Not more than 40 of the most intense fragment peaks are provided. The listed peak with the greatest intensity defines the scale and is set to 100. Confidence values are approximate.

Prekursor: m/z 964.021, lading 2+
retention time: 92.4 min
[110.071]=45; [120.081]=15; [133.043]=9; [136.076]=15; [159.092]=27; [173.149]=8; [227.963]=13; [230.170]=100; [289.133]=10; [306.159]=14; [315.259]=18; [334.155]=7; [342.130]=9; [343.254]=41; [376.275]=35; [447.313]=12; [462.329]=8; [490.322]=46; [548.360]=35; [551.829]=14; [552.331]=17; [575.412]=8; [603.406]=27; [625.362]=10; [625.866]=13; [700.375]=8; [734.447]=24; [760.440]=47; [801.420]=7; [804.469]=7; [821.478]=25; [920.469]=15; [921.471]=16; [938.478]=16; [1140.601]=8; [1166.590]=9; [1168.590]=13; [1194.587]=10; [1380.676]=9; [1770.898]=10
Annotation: 376.275 (y1 +K[+229.1629]) | 447.313 (y2 +A) | 548.360 (y3 +T) | 760.440 (y5 +PD) | 920.469 (y6 +C[+57.0215]) | 343.254 (b1 +[+229.1629]-L) | 490.322 (b2 +F) | 603.406 (b3 +L) | 734.447 (b4 +M) | 821.478 (b5 +S) | 315.259 (a1) | 462.329 (a2) | 575.412 (a3) | 120.081 (immonium F) | 133.043 (immonium C(cam)) | 159.092 (immonium W) | 230.170 (tag ion) | 921.471 (y6 M+1)
Leading candidate: [+229.1629]-LFLMSWC[+57.0215]PDTAK[+229.1629]
Estimated probability: 90%
Calculated mass: 1926.0149 Da
Bond coverage: 10 of 11
Protein: Cofilin/actin-depolymerizing factor homolog (tsr, P45594)
Protein positions: 89-100
Taxon: Drosophila melanogaster
Observed mass: 1926.027 Da

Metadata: Species: Drosophila melanogaster. Sample conditions: material: embryos; time: 18-24 h after egg laying; extract: anti-HA immunoprecipitation; mixed conditions: BRWD3-HA IP and Oregon-R control IP, 3 replicates each. Digestion of the proteins employed trypsin. Mass spectrometer Orbitrap Fusion, fragmentation HCD.